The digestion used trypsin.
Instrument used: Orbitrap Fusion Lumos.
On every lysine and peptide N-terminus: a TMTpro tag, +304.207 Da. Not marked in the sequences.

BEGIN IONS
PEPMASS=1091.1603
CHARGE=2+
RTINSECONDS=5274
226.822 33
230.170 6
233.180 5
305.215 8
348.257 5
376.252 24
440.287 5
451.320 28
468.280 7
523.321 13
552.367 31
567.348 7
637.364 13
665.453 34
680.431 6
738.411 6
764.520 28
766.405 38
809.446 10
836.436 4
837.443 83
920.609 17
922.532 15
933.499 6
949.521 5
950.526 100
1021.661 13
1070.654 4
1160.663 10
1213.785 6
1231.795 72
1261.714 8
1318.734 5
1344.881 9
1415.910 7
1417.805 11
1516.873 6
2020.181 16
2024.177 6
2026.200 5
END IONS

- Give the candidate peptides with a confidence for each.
  AFNEALPLTGVVLTK, 99%

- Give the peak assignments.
  305.22 [whole tag]; 348.26 [a1+]; 376.25 [b1+]; 451.32 [y1+]; 468.28 [PLTGV internal]; 523.32 [b2+]; 552.37 [y2+]; 567.35 [PLTGVV internal]; 637.36 [b3+]; 665.45 [y3+]; 738.41 [a4+]; 764.52 [y4+]; 766.41 [b4+]; 809.45 [a5+]; 837.44 [b5+]; 920.61 [y6+]; 922.53 [a6+]; 933.50 [b6-NH3+]; 950.53 [b6+]; 1021.66 [y7+]; 1160.66 [b8+]; 1213.79 [y9-H2O+]; 1231.80 [y9+]; 1261.71 [b9+]; 1318.73 [b10+]; 1344.88 [y10+]; 1415.91 [y11+]; 1417.81 [b11+]; 1516.87 [b12+]

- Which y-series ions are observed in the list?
  y1, y2, y3, y4, y6, y7, y9, y10 and y11.

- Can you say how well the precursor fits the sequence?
  theoretical_mz=1091.1606; error=-0.2 ppm.

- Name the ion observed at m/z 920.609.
  The peak at m/z 920.609 comes from y6+, that is, the last 6 residues (GVVLTK), charge 1+.

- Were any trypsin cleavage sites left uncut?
  The peptide contains none.